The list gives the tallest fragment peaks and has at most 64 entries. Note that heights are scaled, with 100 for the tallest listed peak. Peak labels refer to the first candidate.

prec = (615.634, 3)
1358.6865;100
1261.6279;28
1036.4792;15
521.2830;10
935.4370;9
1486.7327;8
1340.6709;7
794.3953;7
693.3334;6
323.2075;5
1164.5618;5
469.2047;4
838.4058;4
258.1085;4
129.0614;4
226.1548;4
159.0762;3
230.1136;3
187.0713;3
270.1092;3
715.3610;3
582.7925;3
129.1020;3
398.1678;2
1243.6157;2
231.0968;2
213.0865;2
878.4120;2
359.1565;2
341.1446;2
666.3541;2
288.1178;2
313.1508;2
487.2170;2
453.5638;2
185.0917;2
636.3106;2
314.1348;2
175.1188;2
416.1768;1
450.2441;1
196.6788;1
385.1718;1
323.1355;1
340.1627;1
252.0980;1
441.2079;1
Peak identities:
175.1188,y1+ +R
450.2441,y3+ +FQ
521.2830,y4+ +A
636.3106,y5+ +D
693.3334,y6+ +G
878.4120,y8+ +GQ
935.4370,y9+ +G
1036.4792,y10+ +T
1164.5618,y11+ +K
582.7925,y11++
1261.6279,y12+ +P
1358.6865,y13+ +P
715.3610,y14++ +A
1486.7327,y15+ +G
794.3953,y16++ +T
258.1085,b3+ +AGE
359.1565,b4+ +T
416.1768,b5+ +G
487.2170,b6+ +A
1243.6157,y12-H2O+
1340.6709,y13-H2O+
341.1446,b4-H2O+
398.1678,b5-H2O+
469.2047,b6-H2O+
230.1136,a3+
159.0762,int. TG
187.0713,int. GE
213.0865,int. ET-H2O
226.1548,int. PK
231.0968,int. ET
270.1092,int. GET-H2O
288.1178,int. GET
323.2075,int. PPK
Best match: AGETGAPPKTGGQGDAFQR
Certainty: very high
Alternative assignments: none
Mods: none | Theoretical neutral mass: 1843.8813 Da | Share of listed intensity explained: 90% | Bond coverage: 14 of 18 | Measured neutral mass: 1843.880 Da | Cleavage: one end was not made by the enzyme | Order taken from the database: A1-E3, G12-Q13, F17-Q18

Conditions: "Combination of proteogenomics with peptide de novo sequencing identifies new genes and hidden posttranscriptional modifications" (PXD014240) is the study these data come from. Organism of origin: Sordaria macrospora. Experimental condition: strain: R19027 (wild type); genotype: wild type; genome: PRJNA391581; material: mycelium; time: 7 days; medium: BMM liquid medium; method: trypsin digestion, pH 8. Enzyme used for proteolysis: trypsin.